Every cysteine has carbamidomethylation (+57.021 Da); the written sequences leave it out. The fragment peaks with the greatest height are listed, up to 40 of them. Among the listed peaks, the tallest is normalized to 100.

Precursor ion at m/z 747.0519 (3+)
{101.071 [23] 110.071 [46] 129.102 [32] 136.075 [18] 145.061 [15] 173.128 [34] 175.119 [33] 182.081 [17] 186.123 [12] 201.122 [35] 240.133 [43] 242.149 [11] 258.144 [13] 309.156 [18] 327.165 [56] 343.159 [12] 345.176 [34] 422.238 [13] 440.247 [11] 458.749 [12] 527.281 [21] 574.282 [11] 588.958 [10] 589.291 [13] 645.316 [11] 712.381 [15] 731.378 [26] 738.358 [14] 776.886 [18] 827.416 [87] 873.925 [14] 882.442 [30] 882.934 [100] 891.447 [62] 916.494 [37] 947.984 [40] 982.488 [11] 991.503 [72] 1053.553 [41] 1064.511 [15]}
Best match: GSISIQTEEQIHGKSQNQVR - confident, 99%
Monoisotopic mass: 2238.1353 Da
Source protein: Semenogelin-2 (SEMG2, Q02383)
Precursor neutral mass: 2238.134 Da
Stretches of unproven order: G1-S2, E8-I11, G13-K14, S15-V19
Peak annotations: 101.071 immonium Q, 110.071 immonium H, 145.061 b2, 173.128 internal SI-CO, 175.119 y1, 186.123 internal GK, 201.122 internal SI, 240.133 b3-H2O, 242.149 internal IQ, 258.144 b3, 327.165 b4-H2O, 345.176 b4, 440.247 b5-H2O, 458.749 y8++, 527.281 y9++, 731.378 y6, 776.886 y13++, 827.416 y14++, 882.442 y15-H2O++, 882.934 y15-NH3++, 891.447 y15++, 916.494 y8, 947.984 y16++, 991.503 y17++, 1053.553 y9

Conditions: The sample comes from Homo sapiens. Proteolysis: trypsin. Fragmentation: HCD.